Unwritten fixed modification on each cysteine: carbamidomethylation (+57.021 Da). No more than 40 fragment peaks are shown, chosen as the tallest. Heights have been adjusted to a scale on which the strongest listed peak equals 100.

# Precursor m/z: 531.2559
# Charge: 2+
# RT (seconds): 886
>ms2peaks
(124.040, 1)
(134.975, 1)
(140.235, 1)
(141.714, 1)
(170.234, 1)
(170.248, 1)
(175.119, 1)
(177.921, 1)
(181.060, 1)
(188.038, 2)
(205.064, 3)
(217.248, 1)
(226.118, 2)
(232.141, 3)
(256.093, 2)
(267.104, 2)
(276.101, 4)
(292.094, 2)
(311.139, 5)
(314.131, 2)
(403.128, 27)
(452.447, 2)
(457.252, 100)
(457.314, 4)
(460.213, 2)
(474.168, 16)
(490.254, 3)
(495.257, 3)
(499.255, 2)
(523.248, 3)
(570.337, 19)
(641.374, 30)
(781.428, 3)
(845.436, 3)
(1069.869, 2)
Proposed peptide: ESGM(+15.99)ALPQGR (confidence 0.99)
Modifications: oxidation on M4; Molecular formula: C42H72N14O16S; Monoisotopic mass: 1060.4971 Da; Error: +0.1 ppm; Observed mass: 1060.497 Da; Order not shown by the fragments: E1-S2, G3-M4, P7-Q8
Peak identities:
ion	m/z
y1	175.119
y2	232.141
y4	457.252
y5	570.337
y6	641.374
y8	845.436
y8-CH4SO	781.428
b3-H2O	256.093
b4-H2O	403.128
b5-H2O	474.168
parent-CH4SO++	499.255
GM(+15.99) internal	205.064
PQ internal	226.118
GM(+15.99)A internal	276.101
SGM(+15.99) internal	292.094

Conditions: The sample was obtained from Homo sapiens. The protein sample was treated with trypsin for digestion. Fragment ions were generated by HCD.